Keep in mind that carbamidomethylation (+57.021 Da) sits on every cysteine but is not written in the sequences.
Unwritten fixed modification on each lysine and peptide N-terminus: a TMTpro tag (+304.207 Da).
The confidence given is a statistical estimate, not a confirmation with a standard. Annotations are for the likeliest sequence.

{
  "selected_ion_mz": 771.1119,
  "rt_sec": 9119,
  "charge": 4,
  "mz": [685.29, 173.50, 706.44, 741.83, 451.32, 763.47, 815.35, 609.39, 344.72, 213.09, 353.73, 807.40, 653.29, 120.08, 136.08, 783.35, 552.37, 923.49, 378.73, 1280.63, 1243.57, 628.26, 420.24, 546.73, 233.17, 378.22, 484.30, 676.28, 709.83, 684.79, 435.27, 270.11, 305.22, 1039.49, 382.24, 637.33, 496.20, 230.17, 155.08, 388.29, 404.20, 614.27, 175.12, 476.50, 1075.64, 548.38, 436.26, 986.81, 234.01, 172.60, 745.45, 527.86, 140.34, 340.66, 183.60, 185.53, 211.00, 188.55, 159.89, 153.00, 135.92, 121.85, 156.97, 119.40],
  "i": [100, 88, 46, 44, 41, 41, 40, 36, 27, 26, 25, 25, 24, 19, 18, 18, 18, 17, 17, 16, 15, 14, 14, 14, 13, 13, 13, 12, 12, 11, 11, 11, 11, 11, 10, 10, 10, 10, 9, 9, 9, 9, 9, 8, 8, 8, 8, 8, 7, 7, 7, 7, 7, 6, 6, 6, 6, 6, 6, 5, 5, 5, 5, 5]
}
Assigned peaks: 120.08 [imm. F], 136.08 [imm. Y], 155.08 [int. GP], 213.09 [int. PD], 270.11 [int. GPD], 305.22 [tag ion], 344.72 [y4-H2O(2+)], 353.73 [y4(2+)], 382.24 [y5(2+)], 420.24 [b1], 451.32 [y1], 546.73 [b7(2+)], 552.37 [y2], 609.39 [y3], 628.26 [b8(2+)], 676.28 [b9-H2O(2+)], 685.29 [b9(2+)], 706.44 [y4], 741.83 [b10(2+)], 763.47 [y5], 815.35 [b11(2+)], 923.49 [y6]
Hits:
- DM[Oxidation]HGDSEYNIM[Oxidation]FGPDICGPGTK (confidence 0.99)
Mods: oxidation on M2 and oxidation on M11; Error: +0.3 ppm; Intensity explained: 55%; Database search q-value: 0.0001; Residues whose order the peaks leave open: M2-E7, F12-I16

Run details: Organism of origin: Mus musculus. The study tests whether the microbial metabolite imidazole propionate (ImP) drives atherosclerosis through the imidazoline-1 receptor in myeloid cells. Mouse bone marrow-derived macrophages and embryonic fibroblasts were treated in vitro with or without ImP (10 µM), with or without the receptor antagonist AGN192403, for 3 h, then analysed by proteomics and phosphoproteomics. The peptides result from digestion with trypsin. For these measurements the instrument was Orbitrap Fusion and fragmentation was done by HCD.